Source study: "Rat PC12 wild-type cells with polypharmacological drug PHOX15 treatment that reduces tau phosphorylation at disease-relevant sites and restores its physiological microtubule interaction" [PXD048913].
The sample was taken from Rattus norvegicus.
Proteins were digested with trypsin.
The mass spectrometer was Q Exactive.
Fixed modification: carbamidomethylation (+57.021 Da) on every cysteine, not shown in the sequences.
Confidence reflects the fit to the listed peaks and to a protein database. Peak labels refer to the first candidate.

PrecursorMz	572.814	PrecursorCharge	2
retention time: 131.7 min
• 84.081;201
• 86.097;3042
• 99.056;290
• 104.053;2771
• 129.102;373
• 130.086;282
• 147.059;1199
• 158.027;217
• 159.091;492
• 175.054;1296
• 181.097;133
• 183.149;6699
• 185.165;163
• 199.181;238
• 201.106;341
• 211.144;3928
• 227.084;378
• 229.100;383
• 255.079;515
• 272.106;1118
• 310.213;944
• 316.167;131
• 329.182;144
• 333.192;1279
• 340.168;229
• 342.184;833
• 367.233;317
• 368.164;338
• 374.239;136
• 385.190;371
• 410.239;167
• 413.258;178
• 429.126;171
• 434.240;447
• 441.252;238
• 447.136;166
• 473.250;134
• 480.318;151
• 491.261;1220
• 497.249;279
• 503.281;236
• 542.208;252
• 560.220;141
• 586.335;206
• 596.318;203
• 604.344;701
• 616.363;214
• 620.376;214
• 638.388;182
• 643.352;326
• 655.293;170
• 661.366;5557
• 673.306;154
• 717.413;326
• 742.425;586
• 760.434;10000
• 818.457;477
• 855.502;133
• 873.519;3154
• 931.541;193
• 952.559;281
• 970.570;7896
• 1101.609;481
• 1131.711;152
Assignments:
y2 +WK: 333.192
y3 +T: 434.240
y4 +G: 491.261
y5 +L: 604.344
y6 +G: 661.366
y7 +V: 760.434
y8 +I: 873.519
y9 +P: 970.570
b1 +[Carbamyl]-M: 175.054
b2 +P: 272.106
b3 +I: 385.190
y1-H2O: 129.102
y1-NH3: 130.086
y2-NH3: 316.167
y4-H2O: 473.250
y5-H2O: 586.335
y6-H2O: 643.352
y7-H2O: 742.425
y8-H2O: 855.502
y9-H2O: 952.559
a1: 147.059
internal PI-CO: 183.149
internal PI: 211.144
internal PIV: 310.213
internal GLGT: 329.182
internal PIVG: 367.233
internal PIVGL: 480.318
imm(K-NH3): 84.081
imm(L/I): 86.097
imm(M): 104.053
imm(W): 159.091
Leading candidate: [Carbamyl]-MPIVGLGTWK
Assignment confidence: possible
Close rivals: [Carbamyl]-MPLVGLGTWK, unlikely
The I/L forms fit the peaks equally well.